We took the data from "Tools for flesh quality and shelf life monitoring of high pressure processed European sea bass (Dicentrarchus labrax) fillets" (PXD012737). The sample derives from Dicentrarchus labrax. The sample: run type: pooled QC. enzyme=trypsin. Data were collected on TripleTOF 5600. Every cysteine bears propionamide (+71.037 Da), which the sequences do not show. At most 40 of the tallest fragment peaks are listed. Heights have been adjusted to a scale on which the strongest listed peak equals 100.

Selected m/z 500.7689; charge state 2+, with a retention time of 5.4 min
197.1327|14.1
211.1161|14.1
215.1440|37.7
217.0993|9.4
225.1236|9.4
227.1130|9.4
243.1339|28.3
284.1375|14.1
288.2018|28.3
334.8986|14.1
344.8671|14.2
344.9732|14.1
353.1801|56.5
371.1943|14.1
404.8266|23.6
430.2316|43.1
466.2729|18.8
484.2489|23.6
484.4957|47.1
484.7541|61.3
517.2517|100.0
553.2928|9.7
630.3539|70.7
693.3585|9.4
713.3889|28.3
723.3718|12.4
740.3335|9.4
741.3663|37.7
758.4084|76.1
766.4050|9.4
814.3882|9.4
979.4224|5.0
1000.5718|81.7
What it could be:
1. ELQLSGPEK, probability 98%
Modified residues: none
Molecular formula: C43H73N11O16
Calculated monoisotopic mass: 999.5237 Da
Precursor error: -0.4 ppm
Share of listed intensity explained: 34%
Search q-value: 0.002
From protein: Inter-alpha-trypsin inhibitor heavy chain 3b, tandem duplicate 1 (LOC127372346, A0A8P4KPX1)
Position in protein: 541-549
Protein's organism: Dicentrarchus labrax
Precursor neutral mass: 999.523 Da
Order not shown by the fragments: E1-L2, L4-S5, G6-K9
Explained peaks:
197.1327|14.1 "n/a"
211.1161|14.1 "n/a"
215.1440|37.7 "n/a"
217.0993|9.4 "n/a"
225.1236|9.4 "b2-H2O"
227.1130|9.4 "n/a"
243.1339|28.3 "b2"
284.1375|14.1 "n/a"
288.2018|28.3 "n/a"
334.8986|14.1 "n/a"
344.8671|14.2 "n/a"
344.9732|14.1 "n/a"
353.1801|56.5 "b3-H2O"
371.1943|14.1 "b3"
404.8266|23.6 "n/a"
430.2316|43.1 "y4"
466.2729|18.8 "b4-H2O"
484.2489|23.6 "n/a"
484.4957|47.1 "n/a"
484.7541|61.3 "n/a"
517.2517|100.0 "n/a"
553.2928|9.7 "b5-H2O"
630.3539|70.7 "y6"
693.3585|9.4 "n/a"
713.3889|28.3 "n/a"
723.3718|12.4 "n/a"
740.3335|9.4 "n/a"
741.3663|37.7 "n/a"
758.4084|76.1 "y7"
766.4050|9.4 "n/a"
814.3882|9.4 "n/a"
979.4224|5.0 "n/a"
1000.5718|81.7 "n/a"